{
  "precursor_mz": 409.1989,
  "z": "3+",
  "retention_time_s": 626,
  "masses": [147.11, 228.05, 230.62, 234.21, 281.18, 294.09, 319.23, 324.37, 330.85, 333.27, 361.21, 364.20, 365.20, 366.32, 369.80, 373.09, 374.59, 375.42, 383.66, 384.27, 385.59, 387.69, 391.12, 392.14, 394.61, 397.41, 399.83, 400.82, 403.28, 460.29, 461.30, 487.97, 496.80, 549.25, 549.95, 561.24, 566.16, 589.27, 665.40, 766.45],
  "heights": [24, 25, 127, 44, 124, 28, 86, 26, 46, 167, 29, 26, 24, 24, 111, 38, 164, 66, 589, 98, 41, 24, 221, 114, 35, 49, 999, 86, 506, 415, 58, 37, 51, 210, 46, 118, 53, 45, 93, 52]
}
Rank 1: GANHGEVTPESK
Conf.: 99%
Lower-ranked matches: n/a
Mods: none
Calculated monoisotopic mass: 1224.5735 Da
Precursor error: +1.1 ppm
Matched intensity: 52%
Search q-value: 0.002
Protein match: Ig-like domain (Group 3) (SAMN02745229_03264, A0A1M6C3D4)
Residues: 1078-1089
Organism: Butyrivibrio fibrisolvens
Observed mass: 1224.575 Da
Order not fixed by the main ion series: G1-E6, P9-E10
Assignments: 147.11: y1 +K; 234.21: y2 +S; 460.29: y4 +PE; 230.62: y4 2+; 561.24: y5 +T; 281.18: y5 2+; 330.85: y6 2+ +V; 566.16: b6; 665.40: b7 +V; 333.27: b7 2+; 766.45: b8 +T; 383.66: b8 2+; 496.80: b10 2+ +PE; 549.25: y10 2+ or b6-NH3; 403.28: precursor-H2O 3+; 461.30: y4 isotope

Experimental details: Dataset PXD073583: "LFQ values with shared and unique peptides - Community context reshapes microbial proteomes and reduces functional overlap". The sample: medium: YCFA medium. Proteins were subjected to digestion with trypsin. For these spectra the fragmentation method was CID. Fragment masses are of low resolution, good to about 0.5 m/z.